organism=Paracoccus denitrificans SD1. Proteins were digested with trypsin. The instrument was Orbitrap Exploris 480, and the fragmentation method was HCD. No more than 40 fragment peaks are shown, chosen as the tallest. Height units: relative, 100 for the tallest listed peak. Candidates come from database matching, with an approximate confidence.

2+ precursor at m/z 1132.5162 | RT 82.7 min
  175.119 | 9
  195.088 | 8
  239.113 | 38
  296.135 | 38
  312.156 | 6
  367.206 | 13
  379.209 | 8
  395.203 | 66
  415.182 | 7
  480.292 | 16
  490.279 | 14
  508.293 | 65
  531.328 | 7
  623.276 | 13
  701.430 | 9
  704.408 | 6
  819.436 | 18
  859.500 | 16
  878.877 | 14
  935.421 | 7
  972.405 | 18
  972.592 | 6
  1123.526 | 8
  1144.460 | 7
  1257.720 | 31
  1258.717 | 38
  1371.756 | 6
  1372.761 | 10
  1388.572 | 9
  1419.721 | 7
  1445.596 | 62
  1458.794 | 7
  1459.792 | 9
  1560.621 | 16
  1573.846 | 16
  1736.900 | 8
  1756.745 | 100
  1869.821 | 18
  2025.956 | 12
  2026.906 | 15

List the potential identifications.
THGVLPVDGPFGDFSDDEGFR (prob. 0.99)

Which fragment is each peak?
y16: 1756.745
b4: 395.203
b5: 508.293
y13: 1445.596
b3: 296.135
b2: 239.113
y17: 1869.821
y8: 972.405
b8: 819.436
y14: 1560.621
a5: 480.292
b5-H2O: 490.279
y5: 623.276
a4: 367.206
y1: 175.119
y12: 1388.572
internal HG: 195.088
y3: 379.209
y10: 1144.460
y17 2+: 935.421
b7: 704.408
internal PVD: 312.156
Likely co-fragmented peptide: LIDDAYNSNPTSLSAGLATLAR (2+, m/z 1132.08): y5 531.328, y7 701.430, y9 859.500, y13 1257.720, y14 1371.756, y15 1458.794